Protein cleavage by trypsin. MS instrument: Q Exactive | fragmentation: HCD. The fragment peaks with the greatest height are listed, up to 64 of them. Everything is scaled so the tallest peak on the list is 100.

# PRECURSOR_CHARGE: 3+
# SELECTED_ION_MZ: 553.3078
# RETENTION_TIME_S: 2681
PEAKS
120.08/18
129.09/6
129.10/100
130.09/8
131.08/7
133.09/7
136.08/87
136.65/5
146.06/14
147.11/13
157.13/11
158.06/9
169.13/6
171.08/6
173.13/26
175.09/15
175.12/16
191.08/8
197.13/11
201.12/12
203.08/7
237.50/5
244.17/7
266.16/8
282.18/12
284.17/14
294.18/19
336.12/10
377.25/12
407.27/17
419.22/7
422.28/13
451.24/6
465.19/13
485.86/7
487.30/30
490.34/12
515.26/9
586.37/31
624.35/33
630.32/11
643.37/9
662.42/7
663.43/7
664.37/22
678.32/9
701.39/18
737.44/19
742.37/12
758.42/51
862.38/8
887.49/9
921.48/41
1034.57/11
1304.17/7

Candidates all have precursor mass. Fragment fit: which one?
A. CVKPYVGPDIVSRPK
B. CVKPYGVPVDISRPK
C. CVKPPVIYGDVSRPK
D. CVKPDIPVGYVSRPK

C - CVKPPVIYGDVSRPK. Looking at matched b and y ions, we get 6 for A, 5 for B, 12 for C and 6 for D.

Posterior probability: 99%
Matched peaks: 147.11 is y1; 244.17 is y2; 487.30 is y4; 586.37 is y5; 701.39 is y6; 758.42 is y7; 921.48 is y8; 1034.57 is y9; 664.37 is y12++; 203.08 is b2; 624.35 is b6; 737.44 is b7; 129.10 is y1-H2O; 130.09 is y1-NH3; 175.09 is a2; 169.13 is internal PV-CO; 197.13 is internal PV; 294.18 is internal PPV; 336.12 is internal YGD; 407.27 is internal PPVI; 422.28 is internal VKPP; 136.08 is immonium Y